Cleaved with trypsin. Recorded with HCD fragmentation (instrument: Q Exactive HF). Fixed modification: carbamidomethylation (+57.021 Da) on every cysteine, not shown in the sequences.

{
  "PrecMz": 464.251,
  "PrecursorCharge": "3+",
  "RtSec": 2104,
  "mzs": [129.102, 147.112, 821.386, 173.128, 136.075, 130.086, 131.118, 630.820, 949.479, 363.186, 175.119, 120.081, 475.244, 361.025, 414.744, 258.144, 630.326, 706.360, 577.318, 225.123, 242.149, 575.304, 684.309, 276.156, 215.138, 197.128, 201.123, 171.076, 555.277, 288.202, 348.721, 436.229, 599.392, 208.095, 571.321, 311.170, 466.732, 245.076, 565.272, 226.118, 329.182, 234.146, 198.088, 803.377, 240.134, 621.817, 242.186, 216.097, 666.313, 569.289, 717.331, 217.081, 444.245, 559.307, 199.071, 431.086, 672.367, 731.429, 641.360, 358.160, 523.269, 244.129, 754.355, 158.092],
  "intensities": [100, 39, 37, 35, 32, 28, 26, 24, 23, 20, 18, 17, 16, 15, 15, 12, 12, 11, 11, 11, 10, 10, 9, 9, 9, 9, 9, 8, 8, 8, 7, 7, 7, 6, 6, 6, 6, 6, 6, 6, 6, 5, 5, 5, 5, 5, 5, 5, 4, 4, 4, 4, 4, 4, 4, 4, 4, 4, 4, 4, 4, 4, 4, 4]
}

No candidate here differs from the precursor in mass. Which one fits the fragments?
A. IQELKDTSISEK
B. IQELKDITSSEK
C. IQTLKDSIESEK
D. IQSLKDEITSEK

Choose D, IQSLKDEITSEK. The number of matched b and y ions is 5 for A, 5 for B, 5 for C and 11 for D.

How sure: 99%
Identified fragments: 129.10 is y1-H2O+; 147.11 is y1+; 821.39 is y7+; 173.13 is int(SL-CO); 130.09 is y1-NH3+; 630.82 is y11-NH3++; 949.48 is y8+; 363.19 is y3+; 475.24 is y8++; 258.14 is y2-H2O+; 630.33 is y11-H2O++; 706.36 is y6+; 577.32 is y5+; 225.12 is b2-NH3+; 242.15 is b2+; 575.30 is y10++; 276.16 is y2+; 215.14 is int(IT); 197.13 is int(IT-H2O); 201.12 is int(SL); 311.17 is b3-H2O+; 466.73 is y8-NH3++; 245.08 is int(DE); 329.18 is b3+; 198.09 is int(QS-H2O); 803.38 is y7-H2O+; 242.19 is int(LK); 216.10 is int(QS); 217.08 is int(SE); 444.25 is int(SLKD); 559.31 is y5-H2O+; 199.07 is int(SE-H2O); 358.16 is int(DEI); 523.27 is y9-NH3++; 244.13 is int(KD)